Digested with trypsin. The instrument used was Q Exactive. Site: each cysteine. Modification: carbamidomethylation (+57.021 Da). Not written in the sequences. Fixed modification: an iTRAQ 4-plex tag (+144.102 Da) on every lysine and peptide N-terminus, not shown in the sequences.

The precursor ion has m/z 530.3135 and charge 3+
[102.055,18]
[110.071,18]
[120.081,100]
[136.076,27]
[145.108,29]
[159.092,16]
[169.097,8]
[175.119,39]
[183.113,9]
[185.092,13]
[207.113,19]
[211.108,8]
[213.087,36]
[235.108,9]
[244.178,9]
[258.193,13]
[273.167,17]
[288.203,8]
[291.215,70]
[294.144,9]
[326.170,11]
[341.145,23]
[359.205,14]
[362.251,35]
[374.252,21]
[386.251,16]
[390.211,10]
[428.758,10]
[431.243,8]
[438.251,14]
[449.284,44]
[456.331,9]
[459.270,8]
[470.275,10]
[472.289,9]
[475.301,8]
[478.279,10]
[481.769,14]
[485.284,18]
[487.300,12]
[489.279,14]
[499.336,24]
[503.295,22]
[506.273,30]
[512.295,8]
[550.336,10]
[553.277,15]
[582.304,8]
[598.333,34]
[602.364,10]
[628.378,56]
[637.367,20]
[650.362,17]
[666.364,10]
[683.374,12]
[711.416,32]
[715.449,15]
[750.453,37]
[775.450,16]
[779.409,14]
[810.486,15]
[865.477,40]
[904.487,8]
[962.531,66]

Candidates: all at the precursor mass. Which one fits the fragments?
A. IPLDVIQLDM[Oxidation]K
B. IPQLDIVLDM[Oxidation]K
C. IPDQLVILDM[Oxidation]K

Answer: C
Matches (b and y ions) = 5 for A, 6 for B and 9 for C.

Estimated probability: 0.99
Peaks accounted for: 291.215 = y1, 438.251 = y2, 553.277 = y3, 666.364 = y4, 258.193 = b1, 470.275 = b3, 598.333 = b4, 711.416 = b5, 810.486 = b6, 374.252 = y2-CH4SO, 489.279 = y3-CH4SO, 602.364 = y4-CH4SO, 715.449 = y5-CH4SO, 487.300 = y7-H2O^2+, 145.108 = intact tag